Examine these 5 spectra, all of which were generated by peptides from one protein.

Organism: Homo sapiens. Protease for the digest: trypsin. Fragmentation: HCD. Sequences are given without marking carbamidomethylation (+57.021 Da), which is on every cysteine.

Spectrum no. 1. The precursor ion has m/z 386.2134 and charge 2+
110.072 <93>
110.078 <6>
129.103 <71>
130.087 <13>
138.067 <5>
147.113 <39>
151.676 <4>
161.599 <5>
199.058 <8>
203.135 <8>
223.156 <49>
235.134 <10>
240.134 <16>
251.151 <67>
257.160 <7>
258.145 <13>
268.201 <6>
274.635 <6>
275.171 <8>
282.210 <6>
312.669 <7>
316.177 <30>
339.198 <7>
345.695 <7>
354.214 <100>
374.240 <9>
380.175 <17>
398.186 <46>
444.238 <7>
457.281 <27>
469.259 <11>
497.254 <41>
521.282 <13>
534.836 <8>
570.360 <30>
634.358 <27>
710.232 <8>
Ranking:
1. HLM[+15.9949]VQK - 0.99
Peak identities: 147.113 y1+, 275.171 y2+, 374.240 y3+, 521.282 y4+, 634.358 y5+, 251.151 b2+, 398.186 b3+, 497.254 b4+, 129.103 y1-H2O+, 130.087 y1-NH3+, 257.160 y2-H2O+, 258.145 y2-NH3+, 457.281 y4-CH4SO+, 570.360 y5-CH4SO+, 380.175 b3-H2O+, 223.156 a2+, 469.259 a4+, 354.214 p-CH4SO++, 110.072 immonium H

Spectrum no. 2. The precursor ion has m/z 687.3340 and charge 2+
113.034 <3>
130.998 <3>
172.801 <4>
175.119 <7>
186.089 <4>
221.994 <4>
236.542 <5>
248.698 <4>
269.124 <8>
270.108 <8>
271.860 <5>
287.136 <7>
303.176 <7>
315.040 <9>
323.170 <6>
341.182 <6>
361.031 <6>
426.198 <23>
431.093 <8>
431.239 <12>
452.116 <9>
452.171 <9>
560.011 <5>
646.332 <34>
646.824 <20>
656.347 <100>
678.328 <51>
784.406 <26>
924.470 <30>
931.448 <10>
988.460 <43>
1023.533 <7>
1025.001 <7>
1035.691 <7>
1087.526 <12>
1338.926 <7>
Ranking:
1. QGTVGM[+15.9949]QPQQQR - 0.99
Peak identities: 175.119 y1+, 303.176 y2+, 431.239 y3+, 656.347 y5+, 784.406 y6+, 931.448 y7+, 988.460 y8+, 1087.526 y9+, 186.089 b2+, 287.136 b3+, 924.470 y8-CH4SO+, 1023.533 y9-CH4SO+, 269.124 b3-H2O+, 270.108 b3-NH3+, 426.198 b5-NH3+, 678.328 p-H2O++

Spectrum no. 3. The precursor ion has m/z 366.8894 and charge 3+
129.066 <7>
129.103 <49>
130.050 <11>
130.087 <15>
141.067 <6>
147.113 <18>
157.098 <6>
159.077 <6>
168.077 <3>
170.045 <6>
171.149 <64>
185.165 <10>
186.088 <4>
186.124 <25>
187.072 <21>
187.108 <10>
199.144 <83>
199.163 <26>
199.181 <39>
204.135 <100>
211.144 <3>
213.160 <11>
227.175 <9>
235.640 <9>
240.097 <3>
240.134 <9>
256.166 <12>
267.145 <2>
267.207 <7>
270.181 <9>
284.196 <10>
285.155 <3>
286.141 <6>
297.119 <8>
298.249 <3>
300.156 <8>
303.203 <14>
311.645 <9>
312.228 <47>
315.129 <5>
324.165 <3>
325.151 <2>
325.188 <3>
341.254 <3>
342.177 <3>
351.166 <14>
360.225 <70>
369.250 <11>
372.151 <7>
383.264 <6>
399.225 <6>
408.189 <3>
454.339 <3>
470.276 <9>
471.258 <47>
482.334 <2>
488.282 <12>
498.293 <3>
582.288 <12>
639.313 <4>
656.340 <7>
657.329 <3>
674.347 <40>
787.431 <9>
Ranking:
1. VVLIGEQGVGK - 0.99
Peak identities: 147.113 y1+, 204.135 y2+, 303.203 y3+, 360.225 y4+, 488.282 y5+, 674.347 y7+, 787.431 y8+, 199.144 b2+, 312.228 b3+, 482.334 b5+, 129.103 y1-H2O+, 130.087 y1-NH3+, 186.124 y2-H2O+, 187.108 y2-NH3+, 471.258 y5-NH3+, 656.340 y7-H2O+, 171.149 a2+, 454.339 a5+, 157.098 internal-GV, 159.077 internal-GE-CO, 185.165 internal-VL-CO, 186.088 internal-QG, 187.072 internal-GE, 199.181 internal-LI-CO, 213.160 internal-VL, 227.175 internal-LI, 284.196 internal-LIG, 285.155 internal-QGV, 297.119 internal-GEQ-H2O, 300.156 internal-IGE, 315.129 internal-GEQ, 342.177 internal-QGVG, 372.151 internal-GEQG, 383.264 internal-VLIG

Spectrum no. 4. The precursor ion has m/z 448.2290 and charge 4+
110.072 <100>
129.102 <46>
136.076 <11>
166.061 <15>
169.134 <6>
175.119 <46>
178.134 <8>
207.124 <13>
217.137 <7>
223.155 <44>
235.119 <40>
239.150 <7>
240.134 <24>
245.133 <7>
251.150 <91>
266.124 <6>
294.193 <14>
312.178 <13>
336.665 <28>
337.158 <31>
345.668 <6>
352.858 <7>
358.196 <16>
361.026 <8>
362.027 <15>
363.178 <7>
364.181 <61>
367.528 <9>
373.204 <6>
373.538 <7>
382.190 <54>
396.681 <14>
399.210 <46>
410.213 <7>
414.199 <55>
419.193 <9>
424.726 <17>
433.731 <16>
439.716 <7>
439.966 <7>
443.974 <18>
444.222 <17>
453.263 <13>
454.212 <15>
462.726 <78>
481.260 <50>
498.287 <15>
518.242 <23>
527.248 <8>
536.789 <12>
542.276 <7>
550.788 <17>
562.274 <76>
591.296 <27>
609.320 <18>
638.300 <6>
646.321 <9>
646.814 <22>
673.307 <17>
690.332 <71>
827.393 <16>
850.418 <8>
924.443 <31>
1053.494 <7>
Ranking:
1. HLMVQKEPHQYSHR - 0.99
Peak identities: 175.119 y1+, 312.178 y2+, 399.210 y3+, 562.274 y4+, 690.332 y5+, 345.668 y5++, 827.393 y6+, 414.199 y6++, 924.443 y7+, 462.726 y7++, 1053.494 y8+, 527.248 y8++, 591.296 y9++, 251.150 b2+, 382.190 b3+, 481.260 b4+, 609.320 b5+, 433.731 b7++, 550.788 b9++, 367.528 b9+++, 410.213 b10+++, 673.307 y5-NH3+, 336.665 y5-H2O++, 337.158 y5-NH3++, 454.212 y7-NH3++, 518.242 y8-H2O++, 646.321 y10-H2O++, 646.814 y10-NH3++, 364.181 b3-H2O+, 424.726 b7-H2O++, 542.276 b9-NH3++, 223.155 a2+, 453.263 a4+, 443.974 p-NH3++++, 207.124 internal-PH-CO, 217.137 internal-LM-CO, 235.119 internal-PH, 245.133 internal-LM, 266.124 internal-HQ, 363.178 internal-PHQ, 110.072 immonium H, 136.076 immonium Y, 444.222 p-NH3++++ M+1

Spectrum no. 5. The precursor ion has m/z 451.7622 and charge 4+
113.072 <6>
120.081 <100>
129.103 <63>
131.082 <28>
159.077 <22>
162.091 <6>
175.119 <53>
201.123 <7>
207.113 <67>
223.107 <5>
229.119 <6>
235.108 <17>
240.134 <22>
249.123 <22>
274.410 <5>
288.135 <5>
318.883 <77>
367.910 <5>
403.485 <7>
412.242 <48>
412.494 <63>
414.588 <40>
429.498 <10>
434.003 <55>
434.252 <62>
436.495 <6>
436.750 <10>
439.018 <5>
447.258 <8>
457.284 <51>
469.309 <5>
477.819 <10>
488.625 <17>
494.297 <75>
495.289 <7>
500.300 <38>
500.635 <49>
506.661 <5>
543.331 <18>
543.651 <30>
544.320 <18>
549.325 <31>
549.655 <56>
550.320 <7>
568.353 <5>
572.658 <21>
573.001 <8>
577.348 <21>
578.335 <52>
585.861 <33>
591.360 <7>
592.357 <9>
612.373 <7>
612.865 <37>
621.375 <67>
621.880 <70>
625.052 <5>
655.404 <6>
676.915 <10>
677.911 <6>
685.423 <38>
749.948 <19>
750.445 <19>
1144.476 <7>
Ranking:
1. ASFEKASELRIQLRR - 0.99
Peak identities: 175.119 y1+, 477.819 y7++, 318.883 y7+++, 585.861 y9++, 621.375 y10++, 414.588 y10+++, 685.423 y11++, 457.284 y11+++, 749.948 y12++, 500.300 y12+++, 549.325 y13+++, 412.242 y13++++, 578.335 y14+++, 434.003 y14++++, 159.077 b2+, 469.309 y7-NH3++, 577.348 y9-NH3++, 612.373 y10-H2O++, 612.865 y10-NH3++, 676.915 y11-NH3++, 288.135 b3-H2O+, 131.082 a2+, 447.258 p-H2O++++, 207.113 internal-SF-CO, 235.108 internal-SF, 120.081 immonium F, 412.494 y13++++ M+1, 434.252 y14++++ M+1, 500.635 y12+++ M+1, 549.655 y13+++ M+1, 621.880 y10++ M+1, 750.445 y12++ M+1

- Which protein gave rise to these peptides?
  GTP-binding protein GEM (GEM, P55040).

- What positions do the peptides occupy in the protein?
  QGTVGMQPQQQR (10-21), HLMVQK (30-35), HLMVQKEPHQYSHR (30-43), VVLIGEQGVGK (78-88), ASFEKASELRIQLRR (163-177).

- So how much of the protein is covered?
  Coverage 18% (52/296 residues).